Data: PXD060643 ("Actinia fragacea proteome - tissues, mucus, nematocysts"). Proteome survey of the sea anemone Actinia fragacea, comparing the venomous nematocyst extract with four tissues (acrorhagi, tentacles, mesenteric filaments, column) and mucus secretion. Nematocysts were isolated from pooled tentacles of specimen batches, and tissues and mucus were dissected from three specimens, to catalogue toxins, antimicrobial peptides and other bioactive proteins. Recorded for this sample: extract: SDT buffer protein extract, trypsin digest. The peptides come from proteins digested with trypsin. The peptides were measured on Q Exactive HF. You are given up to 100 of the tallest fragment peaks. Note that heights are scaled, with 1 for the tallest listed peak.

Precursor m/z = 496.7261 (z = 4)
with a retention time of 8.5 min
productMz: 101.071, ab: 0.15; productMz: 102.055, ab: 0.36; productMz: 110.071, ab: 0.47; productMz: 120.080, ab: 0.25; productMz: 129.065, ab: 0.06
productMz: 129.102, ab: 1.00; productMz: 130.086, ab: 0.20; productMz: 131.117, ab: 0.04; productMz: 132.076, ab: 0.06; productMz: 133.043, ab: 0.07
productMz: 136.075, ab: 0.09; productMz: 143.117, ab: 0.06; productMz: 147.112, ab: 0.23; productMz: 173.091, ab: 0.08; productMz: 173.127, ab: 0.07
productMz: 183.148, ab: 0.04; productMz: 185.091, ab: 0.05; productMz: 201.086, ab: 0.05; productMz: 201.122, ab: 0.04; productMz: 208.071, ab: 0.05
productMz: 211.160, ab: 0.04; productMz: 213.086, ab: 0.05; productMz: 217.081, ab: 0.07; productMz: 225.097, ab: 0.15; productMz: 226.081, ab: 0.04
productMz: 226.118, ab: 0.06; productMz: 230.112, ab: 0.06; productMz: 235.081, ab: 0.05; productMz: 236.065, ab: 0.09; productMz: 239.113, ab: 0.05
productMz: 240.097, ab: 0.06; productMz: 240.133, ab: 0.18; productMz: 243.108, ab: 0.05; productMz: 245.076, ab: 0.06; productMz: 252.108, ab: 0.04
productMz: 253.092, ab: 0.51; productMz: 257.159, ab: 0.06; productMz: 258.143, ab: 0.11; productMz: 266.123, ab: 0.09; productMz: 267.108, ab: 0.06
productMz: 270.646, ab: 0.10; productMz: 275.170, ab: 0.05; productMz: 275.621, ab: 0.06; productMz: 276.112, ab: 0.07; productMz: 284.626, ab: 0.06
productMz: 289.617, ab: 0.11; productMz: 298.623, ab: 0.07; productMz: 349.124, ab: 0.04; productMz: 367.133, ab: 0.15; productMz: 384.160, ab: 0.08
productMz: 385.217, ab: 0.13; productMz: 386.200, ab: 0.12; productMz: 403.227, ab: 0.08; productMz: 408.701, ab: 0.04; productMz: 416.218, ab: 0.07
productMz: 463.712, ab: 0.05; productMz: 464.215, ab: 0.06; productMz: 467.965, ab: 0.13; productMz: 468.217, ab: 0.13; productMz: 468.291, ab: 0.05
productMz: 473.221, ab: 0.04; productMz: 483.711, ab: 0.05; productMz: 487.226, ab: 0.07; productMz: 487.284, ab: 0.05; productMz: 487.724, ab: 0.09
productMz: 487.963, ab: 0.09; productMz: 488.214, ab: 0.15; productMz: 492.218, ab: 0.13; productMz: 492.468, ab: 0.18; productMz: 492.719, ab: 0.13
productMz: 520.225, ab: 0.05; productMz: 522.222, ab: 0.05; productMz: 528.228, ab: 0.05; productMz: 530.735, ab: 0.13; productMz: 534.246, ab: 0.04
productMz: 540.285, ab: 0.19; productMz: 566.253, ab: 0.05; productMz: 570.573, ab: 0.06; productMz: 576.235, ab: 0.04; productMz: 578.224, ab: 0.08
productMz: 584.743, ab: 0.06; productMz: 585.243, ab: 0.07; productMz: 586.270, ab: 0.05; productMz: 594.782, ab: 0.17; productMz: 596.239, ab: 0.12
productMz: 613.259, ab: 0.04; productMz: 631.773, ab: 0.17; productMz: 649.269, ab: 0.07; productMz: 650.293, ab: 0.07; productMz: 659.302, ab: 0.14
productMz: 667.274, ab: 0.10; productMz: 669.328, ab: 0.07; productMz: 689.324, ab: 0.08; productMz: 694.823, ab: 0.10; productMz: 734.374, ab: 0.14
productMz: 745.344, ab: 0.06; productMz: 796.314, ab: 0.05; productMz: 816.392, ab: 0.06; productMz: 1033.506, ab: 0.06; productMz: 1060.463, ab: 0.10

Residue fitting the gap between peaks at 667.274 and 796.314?
Peak-to-peak difference 129.040; matches glutamate (E), residue mass 129.043.

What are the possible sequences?
1) DHNQTAEKDEFEHQQK (secure)

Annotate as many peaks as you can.
y1 147.112; y2 275.170; y3 403.227; y4 540.285; y4++ 270.646; y5 669.328; y6 816.392; y6++ 408.701; y7++ 473.221; y8 1060.463; y8++ 530.735; y9++ 594.782; y10++ 659.302; y11++ 694.823; y12++ 745.344; y15++++ 467.965; b2 253.092; b3 367.133; b5 596.239; b5++ 298.623; b6 667.274; b7 796.314; b9++ 520.225; b10++ 584.743; b14+++ 570.573; b15+++ 613.259; y1-H2O 129.102; y1-NH3 130.086; y2-H2O 257.159; y2-NH3 258.143; y3-H2O 385.217; y3-NH3 386.200; y7-H2O++ 464.215; y8-NH3++ 522.222; y9-NH3++ 586.270; y10-H2O++ 650.293; b2-H2O 235.081; b3-H2O 349.124; b5-H2O 578.224; b5-H2O++ 289.617; b6-H2O 649.269; b10-NH3++ 576.235; a2 225.097; precursor-H2O++++ 492.218; precursor-NH3++++ 492.468; int(TA) 173.091; int(AE) 201.086; int(DE-CO) 217.081; int(QT) 230.112; int(EH-CO) 239.113; int(NQ) 243.108; int(DE) 245.076; int(HN) 252.108; int(HQ) 266.123; int(EH) 267.108; imm Q 101.071; imm E 102.055; imm H 110.071; imm F 120.080; y15++++ 13C 468.217; precursor-NH3++++ 13C 492.719; b10++ 13C 585.243